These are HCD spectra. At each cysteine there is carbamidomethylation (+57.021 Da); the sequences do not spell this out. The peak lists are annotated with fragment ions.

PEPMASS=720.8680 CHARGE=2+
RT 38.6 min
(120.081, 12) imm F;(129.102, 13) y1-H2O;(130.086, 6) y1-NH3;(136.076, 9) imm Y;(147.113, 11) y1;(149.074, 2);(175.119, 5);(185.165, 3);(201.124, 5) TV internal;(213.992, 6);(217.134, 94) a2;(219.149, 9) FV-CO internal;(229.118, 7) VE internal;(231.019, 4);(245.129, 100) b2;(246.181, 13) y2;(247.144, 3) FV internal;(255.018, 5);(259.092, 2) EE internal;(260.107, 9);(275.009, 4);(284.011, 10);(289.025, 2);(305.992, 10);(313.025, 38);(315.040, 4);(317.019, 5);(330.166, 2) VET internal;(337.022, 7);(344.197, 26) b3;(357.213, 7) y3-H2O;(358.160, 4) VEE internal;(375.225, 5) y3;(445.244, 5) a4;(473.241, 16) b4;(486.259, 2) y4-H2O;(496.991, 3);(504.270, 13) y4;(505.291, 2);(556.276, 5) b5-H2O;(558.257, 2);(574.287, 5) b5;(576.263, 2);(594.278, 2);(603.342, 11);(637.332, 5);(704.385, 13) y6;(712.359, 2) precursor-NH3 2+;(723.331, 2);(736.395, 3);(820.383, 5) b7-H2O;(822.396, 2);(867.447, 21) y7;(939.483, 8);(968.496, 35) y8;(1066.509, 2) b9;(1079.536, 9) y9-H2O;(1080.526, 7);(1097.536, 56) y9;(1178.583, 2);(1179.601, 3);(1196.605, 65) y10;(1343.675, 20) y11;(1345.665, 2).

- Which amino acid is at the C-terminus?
  K, lysine.

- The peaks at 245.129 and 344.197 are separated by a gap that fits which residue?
  Spacing 99.068 -> valine (V), residue mass 99.068.

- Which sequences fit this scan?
  - PFVETYTVEEVK 99%

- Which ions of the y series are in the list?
  y1, y2, y3, y4, y6, y7, y8, y9, y10 and y11.

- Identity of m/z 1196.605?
  What appears at m/z 1196.605 is y10, namely the last 10 residues (VETYTVEEVK), charge 1+.

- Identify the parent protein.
  Ceramide kinase-like protein (CERKL, Q49MI3), residues 485 to 496.

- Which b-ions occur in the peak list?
  b2, b3, b4, b5 and b9.